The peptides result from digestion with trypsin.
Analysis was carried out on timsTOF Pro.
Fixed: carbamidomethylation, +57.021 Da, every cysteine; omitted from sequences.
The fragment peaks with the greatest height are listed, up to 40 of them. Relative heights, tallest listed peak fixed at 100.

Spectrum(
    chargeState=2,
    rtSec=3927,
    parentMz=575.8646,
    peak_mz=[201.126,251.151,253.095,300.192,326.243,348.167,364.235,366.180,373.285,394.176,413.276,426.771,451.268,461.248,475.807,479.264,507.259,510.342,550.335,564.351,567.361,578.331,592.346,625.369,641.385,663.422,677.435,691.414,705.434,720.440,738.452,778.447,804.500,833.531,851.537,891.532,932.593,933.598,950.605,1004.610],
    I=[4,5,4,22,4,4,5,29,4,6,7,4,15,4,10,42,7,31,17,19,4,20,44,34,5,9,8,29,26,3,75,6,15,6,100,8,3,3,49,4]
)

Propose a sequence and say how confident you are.
1) SLVLLDHLIK (99%)

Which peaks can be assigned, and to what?
b2+ (201.126) | int. HL (251.151) | int. DH (253.095) | b3+ (300.192) | int. LVL (326.243) | int. HLI (364.235) | int. LDH (366.180) | y3+ (373.285) | b4+ (413.276) | y8++ (475.807) | int. LLDH (479.264) | y4+ (510.342) | y5+ (625.369) | b6+ (641.385) | y6-H2O+ (720.440) | y6+ (738.452) | b7+ (778.447) | y7-H2O+ (833.531) | y7+ (851.537) | b8+ (891.532) | y8-H2O+ (932.593) | y8-H2O+ isotope (933.598) | y8+ (950.605) | b9+ (1004.610)

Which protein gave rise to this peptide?
ENTH domain-containing protein (EDS130_LOCUS31422, A0A815EUT9, Adineta ricciae), residues 73 to 82 (shared; other genes: 16).

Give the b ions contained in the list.
b2, b3, b4, b6, b7, b8 and b9.

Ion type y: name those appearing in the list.
y3, y4, y5, y6, y7 and y8.

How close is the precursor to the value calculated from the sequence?
Since the calculated m/z is 575.8633, the error works out to +2.2 ppm.